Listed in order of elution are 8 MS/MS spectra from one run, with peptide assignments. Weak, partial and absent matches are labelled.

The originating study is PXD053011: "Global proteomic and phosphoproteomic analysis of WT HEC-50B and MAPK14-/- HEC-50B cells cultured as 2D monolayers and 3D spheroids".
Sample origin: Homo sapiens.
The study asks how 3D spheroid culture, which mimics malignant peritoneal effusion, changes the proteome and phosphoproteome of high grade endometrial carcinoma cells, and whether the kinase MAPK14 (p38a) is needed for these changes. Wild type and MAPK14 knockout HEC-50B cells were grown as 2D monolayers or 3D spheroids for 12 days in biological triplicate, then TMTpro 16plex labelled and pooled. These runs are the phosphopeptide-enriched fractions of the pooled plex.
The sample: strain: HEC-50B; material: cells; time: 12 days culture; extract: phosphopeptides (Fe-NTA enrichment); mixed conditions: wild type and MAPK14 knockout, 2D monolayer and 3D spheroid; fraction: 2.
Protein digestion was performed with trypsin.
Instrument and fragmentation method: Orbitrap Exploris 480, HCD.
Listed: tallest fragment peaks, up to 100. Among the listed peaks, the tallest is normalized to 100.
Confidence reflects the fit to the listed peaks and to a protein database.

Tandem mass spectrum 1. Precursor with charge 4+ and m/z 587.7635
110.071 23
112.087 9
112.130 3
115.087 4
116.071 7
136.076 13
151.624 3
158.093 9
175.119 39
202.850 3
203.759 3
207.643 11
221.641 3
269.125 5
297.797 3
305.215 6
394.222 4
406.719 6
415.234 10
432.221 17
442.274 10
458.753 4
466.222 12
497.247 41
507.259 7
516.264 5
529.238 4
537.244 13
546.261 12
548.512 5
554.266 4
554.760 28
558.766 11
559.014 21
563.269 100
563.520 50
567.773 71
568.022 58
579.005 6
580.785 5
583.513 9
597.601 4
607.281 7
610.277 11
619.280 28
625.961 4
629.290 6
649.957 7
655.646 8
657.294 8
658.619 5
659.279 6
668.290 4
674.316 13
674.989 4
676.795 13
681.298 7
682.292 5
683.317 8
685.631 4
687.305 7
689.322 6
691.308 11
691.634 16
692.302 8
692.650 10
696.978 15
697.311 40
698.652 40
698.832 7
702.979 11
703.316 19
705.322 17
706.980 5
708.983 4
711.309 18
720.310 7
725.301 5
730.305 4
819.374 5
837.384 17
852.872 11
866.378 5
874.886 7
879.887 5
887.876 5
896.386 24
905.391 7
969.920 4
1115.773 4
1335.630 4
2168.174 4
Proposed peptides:
1. [+304.2071]-HSGSRS[+79.9663]DEDRYQNGAER (70%)
2. [+304.2071]-HS[+79.9663]GSRSDEDRYQNGAER (20%)
3. [+304.2071]-HSGS[+79.9663]RSDEDRYQNGAER (5%)
Positional isomers that this scan does not fully resolve.
Fragment matches, assuming the first: 110.071 -> imm H; 112.087 -> imm R-NH3; 136.076 -> imm Y; 158.093 -> y1-NH3; 175.119 -> y1; 221.641 -> b1++; 305.215 -> intact tag; 406.719 -> b5-NH3++; 415.234 -> b5++; 432.221 -> y4; 442.274 -> b1; 497.247 -> y8++; 507.259 -> b7-H3PO4++; 529.238 -> y5-NH3; 546.261 -> y5; 554.760 -> y9++; 563.269 -> prec-H3PO4++++; 563.520 -> prec-H3PO4++++ 13C; 583.513 -> prec-NH3++++; 610.277 -> y10-H2O++; 619.280 -> y10++; 629.290 -> b9-H3PO4++; 657.294 -> y6-NH3; 658.619 -> b14+++; 674.316 -> y6; 676.795 -> y11++; 682.292 -> b15+++; 711.309 -> y12-H3PO4++; 819.374 -> y7-H2O; 837.384 -> y7

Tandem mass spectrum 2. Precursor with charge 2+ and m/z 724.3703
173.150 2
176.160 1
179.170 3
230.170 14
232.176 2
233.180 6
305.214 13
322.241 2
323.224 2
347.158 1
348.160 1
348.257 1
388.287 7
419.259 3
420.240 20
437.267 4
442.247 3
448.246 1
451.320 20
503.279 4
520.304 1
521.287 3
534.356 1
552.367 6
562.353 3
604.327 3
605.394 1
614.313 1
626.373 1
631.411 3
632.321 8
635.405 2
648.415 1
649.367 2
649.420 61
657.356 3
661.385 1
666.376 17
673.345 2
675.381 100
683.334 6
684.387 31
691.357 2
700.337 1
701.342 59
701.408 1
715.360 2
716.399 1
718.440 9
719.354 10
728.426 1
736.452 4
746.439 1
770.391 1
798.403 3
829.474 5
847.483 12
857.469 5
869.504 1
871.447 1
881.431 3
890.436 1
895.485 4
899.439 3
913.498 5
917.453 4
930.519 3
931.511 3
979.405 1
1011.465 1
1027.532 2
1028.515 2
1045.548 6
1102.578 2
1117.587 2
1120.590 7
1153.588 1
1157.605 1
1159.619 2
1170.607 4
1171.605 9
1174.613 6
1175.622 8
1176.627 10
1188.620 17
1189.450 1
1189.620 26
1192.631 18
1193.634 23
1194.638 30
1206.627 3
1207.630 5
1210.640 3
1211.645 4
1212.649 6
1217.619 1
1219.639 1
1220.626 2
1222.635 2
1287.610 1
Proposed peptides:
1. [+304.2071]-DPDPS[+79.9663]TK[+304.2071] (95%)
Chemical formula: C47[13C]14H101N10[15N]4O23P; Matched intensity: 27%; Backbone bonds with an ion: 4 of 6
Fragment matches: 305.214 -> intact tag; 420.240 -> b1; 451.320 -> y1; 534.356 -> y2-H2O; 552.367 -> y2; 604.327 -> a3; 614.313 -> b3-H2O; 632.321 -> b3; 675.381 -> prec-H3PO4++; 715.360 -> prec-H2O++; 718.440 -> y4-H3PO4; 798.403 -> b5-H3PO4; 899.439 -> b6-H3PO4; 930.519 -> y6-H3PO4; 979.405 -> b6-H2O; 1011.465 -> y6-NH3

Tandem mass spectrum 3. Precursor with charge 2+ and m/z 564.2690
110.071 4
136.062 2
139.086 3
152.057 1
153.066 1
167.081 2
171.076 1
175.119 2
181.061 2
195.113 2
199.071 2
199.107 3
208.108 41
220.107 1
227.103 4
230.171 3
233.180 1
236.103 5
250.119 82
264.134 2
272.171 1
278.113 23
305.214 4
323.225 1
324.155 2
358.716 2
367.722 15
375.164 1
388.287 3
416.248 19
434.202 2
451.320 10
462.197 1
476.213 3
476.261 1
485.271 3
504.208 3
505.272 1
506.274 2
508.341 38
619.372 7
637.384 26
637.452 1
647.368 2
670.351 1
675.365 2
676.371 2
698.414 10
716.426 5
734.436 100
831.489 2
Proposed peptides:
1. [+42.0106]-SS[+79.9663]PPEGK[+304.2071] (85%)
2. [+42.0106]-S[+79.9663]SPPEGK[+304.2071] (15%)
Positional isomers that this scan does not fully resolve.
Chemical formula: C39[13C]7H76N9[15N]2O19P; Matched intensity: 52%; Backbone bonds with an ion: 5 of 6
Fragment matches, assuming the first: 195.113 -> int(PP); 199.071 -> b2-H3PO4; 199.107 -> int(PE-CO); 227.103 -> int(PE); 305.214 -> intact tag; 324.155 -> int(PPE); 358.716 -> y4-H2O++; 367.722 -> y4++; 416.248 -> y5++; 451.320 -> y1; 508.341 -> y2; 619.372 -> y3-H2O; 637.384 -> y3; 716.426 -> y4-H2O; 734.436 -> y4; 831.489 -> y5

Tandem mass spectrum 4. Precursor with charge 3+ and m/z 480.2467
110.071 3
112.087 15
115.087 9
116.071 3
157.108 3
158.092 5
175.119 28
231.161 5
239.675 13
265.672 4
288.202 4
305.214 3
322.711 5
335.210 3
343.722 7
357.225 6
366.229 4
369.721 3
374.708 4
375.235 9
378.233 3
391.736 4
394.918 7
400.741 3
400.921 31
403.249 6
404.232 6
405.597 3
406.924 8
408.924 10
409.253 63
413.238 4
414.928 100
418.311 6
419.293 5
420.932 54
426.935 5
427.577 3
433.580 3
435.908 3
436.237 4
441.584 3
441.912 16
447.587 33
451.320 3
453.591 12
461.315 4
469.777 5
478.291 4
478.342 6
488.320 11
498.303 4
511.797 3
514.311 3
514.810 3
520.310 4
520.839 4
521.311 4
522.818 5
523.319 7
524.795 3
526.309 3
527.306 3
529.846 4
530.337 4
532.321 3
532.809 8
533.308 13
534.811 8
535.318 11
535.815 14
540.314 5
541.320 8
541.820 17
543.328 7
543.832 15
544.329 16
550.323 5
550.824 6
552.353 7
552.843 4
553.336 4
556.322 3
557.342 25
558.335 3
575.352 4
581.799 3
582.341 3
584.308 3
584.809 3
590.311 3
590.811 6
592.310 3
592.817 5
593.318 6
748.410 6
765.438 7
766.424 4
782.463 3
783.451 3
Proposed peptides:
1. [+304.2071]-RS[+79.9663]RS[+79.9663]ISLR (95%)
Chemical formula: C47[13C]7H102N18[15N]2O21P2; Matched intensity: 19%; Backbone bonds with an ion: 5 of 7
Fragment matches: 112.087 -> imm R-NH3; 157.108 -> y1-H2O; 158.092 -> y1-NH3; 175.119 -> y1; 231.161 -> b1++; 265.672 -> b2-H3PO4++; 288.202 -> y2; 305.214 -> intact tag; 343.722 -> b3-H3PO4++; 357.225 -> y3-H2O; 375.235 -> y3; 447.587 -> prec-H3PO4+++; 461.315 -> b1; 488.320 -> y4; 530.337 -> b2-H3PO4; 557.342 -> y5-H3PO4

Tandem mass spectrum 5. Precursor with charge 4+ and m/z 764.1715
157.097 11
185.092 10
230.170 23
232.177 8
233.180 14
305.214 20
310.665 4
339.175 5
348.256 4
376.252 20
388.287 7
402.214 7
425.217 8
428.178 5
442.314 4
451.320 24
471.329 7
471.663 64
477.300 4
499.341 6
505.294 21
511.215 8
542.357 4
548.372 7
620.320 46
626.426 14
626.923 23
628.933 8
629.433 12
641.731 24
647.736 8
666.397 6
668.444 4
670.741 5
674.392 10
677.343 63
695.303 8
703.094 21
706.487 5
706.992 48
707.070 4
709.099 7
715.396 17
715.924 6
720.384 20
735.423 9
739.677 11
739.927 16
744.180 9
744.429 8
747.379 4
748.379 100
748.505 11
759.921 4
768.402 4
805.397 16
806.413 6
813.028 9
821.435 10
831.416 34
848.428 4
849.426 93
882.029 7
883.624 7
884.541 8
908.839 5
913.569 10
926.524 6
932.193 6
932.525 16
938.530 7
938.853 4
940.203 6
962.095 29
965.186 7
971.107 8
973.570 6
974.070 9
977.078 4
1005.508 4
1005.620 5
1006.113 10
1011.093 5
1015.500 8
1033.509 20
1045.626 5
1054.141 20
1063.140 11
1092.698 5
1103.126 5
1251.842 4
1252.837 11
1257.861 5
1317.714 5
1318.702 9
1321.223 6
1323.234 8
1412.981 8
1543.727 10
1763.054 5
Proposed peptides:
1. [+304.2071]-AEDGATPSPSNET[+79.9663]PK[+304.2071]K[+304.2071]K[+304.2071] (98%)
Chemical formula: C105[13C]28H222N25[15N]8O44P; Matched intensity: 61%; Backbone bonds with an ion: 10 of 16
Fragment matches: 157.097 -> int(PS-CO); 185.092 -> int(PS); 305.214 -> intact tag; 348.256 -> a1; 376.252 -> b1; 428.178 -> int(PSNE); 442.314 -> y2++; 451.320 -> y1; 471.663 -> y4+++; 477.300 -> a2; 505.294 -> b2; 620.320 -> b3; 674.392 -> y9+++; 677.343 -> b4; 706.992 -> y4++; 720.384 -> a5; 739.677 -> prec-H3PO4++++; 739.927 -> prec-H3PO4++++ 13C; 748.379 -> b5; 748.505 -> y5-H3PO4++; 759.921 -> prec-NH3++++; 813.028 -> y6-H3PO4++; 821.435 -> a6; 831.416 -> b6-H2O; 849.426 -> b6; 883.624 -> y2; 913.569 -> y8-H3PO4++; 962.095 -> y9-H3PO4++; 1005.620 -> y10-H3PO4++; 1006.113 -> y10-H3PO4++ 13C; 1011.093 -> y9++; 1015.500 -> b8-H2O; 1033.509 -> b8; 1054.141 -> y11-H3PO4++; 1103.126 -> y11++; 1412.981 -> y4; 1543.727 -> b13-H3PO4

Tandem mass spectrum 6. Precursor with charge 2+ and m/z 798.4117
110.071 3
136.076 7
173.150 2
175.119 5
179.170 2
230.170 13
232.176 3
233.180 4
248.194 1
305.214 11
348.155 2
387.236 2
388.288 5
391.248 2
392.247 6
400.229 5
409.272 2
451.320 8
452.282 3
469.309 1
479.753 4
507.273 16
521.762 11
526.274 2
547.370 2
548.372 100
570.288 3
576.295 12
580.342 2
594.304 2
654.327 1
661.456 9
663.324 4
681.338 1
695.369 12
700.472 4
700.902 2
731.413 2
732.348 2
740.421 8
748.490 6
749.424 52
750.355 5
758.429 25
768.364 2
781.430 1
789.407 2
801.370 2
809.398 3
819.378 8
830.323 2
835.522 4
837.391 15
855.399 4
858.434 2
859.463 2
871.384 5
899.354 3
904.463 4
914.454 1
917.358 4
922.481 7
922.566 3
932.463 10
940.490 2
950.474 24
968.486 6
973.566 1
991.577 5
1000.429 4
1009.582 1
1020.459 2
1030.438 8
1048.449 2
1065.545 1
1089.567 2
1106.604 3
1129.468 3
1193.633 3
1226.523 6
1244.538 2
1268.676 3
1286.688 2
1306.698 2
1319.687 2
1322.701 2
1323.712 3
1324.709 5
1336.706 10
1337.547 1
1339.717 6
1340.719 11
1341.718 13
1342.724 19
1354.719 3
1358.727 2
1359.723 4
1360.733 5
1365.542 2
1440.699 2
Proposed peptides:
1. [+304.2071]-SDSS[+79.9663]SSLPK[+304.2071] (40%)
2. [+304.2071]-SDSSS[+79.9663]SLPK[+304.2071] (30%)
3. [+304.2071]-SDS[+79.9663]SSSLPK[+304.2071] (25%)
Positional isomers that this scan does not fully resolve.
Fragment matches, assuming the first: 305.214 -> intact tag; 392.247 -> b1; 451.320 -> y1; 507.273 -> b2; 548.372 -> y2; 576.295 -> b3-H2O; 594.304 -> b3; 661.456 -> y3; 663.324 -> b4-H3PO4; 748.490 -> y4; 749.424 -> prec-H3PO4++; 750.355 -> b5-H3PO4; 789.407 -> prec-H2O++; 830.323 -> b5-H2O; 835.522 -> y5; 837.391 -> b6-H3PO4; 917.358 -> b6-H2O; 950.474 -> b7-H3PO4; 991.577 -> y7-H3PO4; 1020.459 -> a7; 1030.438 -> b7-H2O; 1048.449 -> b7; 1106.604 -> y8-H3PO4

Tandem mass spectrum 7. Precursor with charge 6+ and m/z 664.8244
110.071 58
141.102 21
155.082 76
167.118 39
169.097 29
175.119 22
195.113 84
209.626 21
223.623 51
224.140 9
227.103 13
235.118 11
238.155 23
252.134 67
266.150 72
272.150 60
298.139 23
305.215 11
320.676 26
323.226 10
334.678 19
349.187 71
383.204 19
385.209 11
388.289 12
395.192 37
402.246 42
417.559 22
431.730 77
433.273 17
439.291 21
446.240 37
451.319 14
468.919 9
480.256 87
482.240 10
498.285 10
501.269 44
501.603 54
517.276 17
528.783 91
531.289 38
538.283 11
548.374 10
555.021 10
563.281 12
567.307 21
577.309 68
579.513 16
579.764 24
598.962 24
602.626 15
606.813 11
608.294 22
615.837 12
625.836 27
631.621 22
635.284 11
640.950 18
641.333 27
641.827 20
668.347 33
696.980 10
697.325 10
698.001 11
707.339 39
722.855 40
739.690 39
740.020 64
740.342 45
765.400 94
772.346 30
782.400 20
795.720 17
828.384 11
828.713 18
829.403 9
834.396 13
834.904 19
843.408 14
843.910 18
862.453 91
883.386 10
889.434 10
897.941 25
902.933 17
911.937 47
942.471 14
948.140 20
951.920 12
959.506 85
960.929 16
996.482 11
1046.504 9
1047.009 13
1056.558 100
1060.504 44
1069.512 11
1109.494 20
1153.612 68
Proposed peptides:
1. [+304.2071]-QYGEHRHS[+79.9663]YPGSHPAEPPAPPGPPPPPPHEGLGR (95%)
Chemical formula: C170[13C]7H257N50[15N]2O52P; Matched intensity: 71%; Backbone bonds with an ion: 20 of 33
Fragment matches: 110.071 -> imm H; 141.102 -> int(PA-CO); 155.082 -> int(PG); 167.118 -> int(PP-CO); 169.097 -> int(PA); 175.119 -> y1; 195.113 -> int(PP); 227.103 -> int(EP); 235.118 -> int(HP); 252.134 -> int(PPG); 266.150 -> y5++; 298.139 -> int(PAE); 305.215 -> intact tag; 334.678 -> y6++; 349.187 -> int(PPGP); 383.204 -> y7++; 385.209 -> y11+++; 395.192 -> int(PAEP); 402.246 -> y4; 417.559 -> y12+++; 431.730 -> y8++; 433.273 -> b1; 446.240 -> int(PPGPP); 468.919 -> y14+++; 480.256 -> y9++; 501.269 -> y15+++; 501.603 -> y15+++ 13C; 517.276 -> int(PPAPPG); 528.783 -> y10++; 531.289 -> y5; 538.283 -> b6++; 563.281 -> int(PAEPPA); 577.309 -> y11++; 606.813 -> b7++; 625.836 -> y12++; 640.950 -> b13+++; 668.347 -> y6; 696.980 -> b15+++; 722.855 -> b9-H3PO4++; 765.400 -> y7; 772.346 -> b17+++; 782.400 -> b4; 828.384 -> b19+++; 828.713 -> b19+++ 13C; 843.408 -> b12-H3PO4++; 843.910 -> b12-H3PO4++ 13C; 862.453 -> y8; 883.386 -> b12-H2O++; 911.937 -> b13-H3PO4++; 942.471 -> y9-NH3; 951.920 -> b13-H2O++; 959.506 -> y9; 960.929 -> b13++; 1056.558 -> y10; 1060.504 -> b16-H3PO4++; 1109.494 -> b16++; 1153.612 -> y11

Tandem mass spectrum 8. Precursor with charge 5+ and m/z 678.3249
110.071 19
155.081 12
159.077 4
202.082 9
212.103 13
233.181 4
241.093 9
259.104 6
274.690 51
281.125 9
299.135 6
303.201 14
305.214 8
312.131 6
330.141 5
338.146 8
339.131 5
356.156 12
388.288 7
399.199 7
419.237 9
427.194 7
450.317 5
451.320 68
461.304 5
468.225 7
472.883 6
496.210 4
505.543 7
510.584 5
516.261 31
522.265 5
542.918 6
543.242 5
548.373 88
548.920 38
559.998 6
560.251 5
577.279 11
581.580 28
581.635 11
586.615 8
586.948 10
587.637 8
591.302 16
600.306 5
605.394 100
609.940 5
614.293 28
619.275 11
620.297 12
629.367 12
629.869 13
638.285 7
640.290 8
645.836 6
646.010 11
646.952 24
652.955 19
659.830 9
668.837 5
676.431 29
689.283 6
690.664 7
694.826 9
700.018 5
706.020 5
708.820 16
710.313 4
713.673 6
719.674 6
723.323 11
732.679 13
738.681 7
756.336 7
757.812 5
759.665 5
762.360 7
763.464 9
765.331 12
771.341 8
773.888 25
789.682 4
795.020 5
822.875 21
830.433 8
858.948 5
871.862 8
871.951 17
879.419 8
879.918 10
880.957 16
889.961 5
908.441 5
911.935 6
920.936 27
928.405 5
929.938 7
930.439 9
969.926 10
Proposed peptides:
1. [+304.2071]-SRS[+79.9663]HT[+79.9663]SEGAHLDITPNSGAAGNSAGPK[+304.2071] (40%)
2. [+304.2071]-S[+79.9663]RS[+79.9663]HTSEGAHLDITPNSGAAGNSAGPK[+304.2071] (20%)
3. [+304.2071]-S[+79.9663]RSHT[+79.9663]SEGAHLDITPNSGAAGNSAGPK[+304.2071] (20%)
4. [+304.2071]-SRSHT[+79.9663]S[+79.9663]EGAHLDITPNSGAAGNSAGPK[+304.2071] (10%)
Positional isomers that this scan does not fully resolve.
Fragment matches, assuming the first: 110.071 -> imm H; 155.081 -> int(GP); 159.077 -> int(SA); 202.082 -> int(NS); 212.103 -> int(PN); 241.093 -> int(NSG-H2O); 259.104 -> int(NSG); 274.690 -> y2++; 281.125 -> int(PNS-H2O); 299.135 -> int(PNS); 303.201 -> y3++; 305.214 -> intact tag; 330.141 -> int(NSGA); 356.156 -> int(PNSG); 427.194 -> int(PNSGA); 451.320 -> y1; 468.225 -> b5-H3PO4++; 505.543 -> b10+++; 543.242 -> b11+++; 548.373 -> y2; 581.580 -> b12+++; 605.394 -> y3; 619.275 -> b13+++; 640.290 -> b9-H3PO4++; 652.955 -> b14+++; 676.431 -> y4; 689.283 -> b9++; 708.820 -> b10-H3PO4++; 723.323 -> b16+++; 757.812 -> b10++; 763.464 -> y5; 771.341 -> b18+++; 795.020 -> b19+++; 822.875 -> b12-H3PO4++; 871.862 -> b12++; 871.951 -> y16-H2O++; 879.419 -> b13-H3PO4++; 879.918 -> b13-H3PO4++ 13C; 880.957 -> y16++; 928.405 -> b13++; 929.938 -> b14-H3PO4++; 930.439 -> b14-H3PO4++ 13C; 969.926 -> b14-H2O++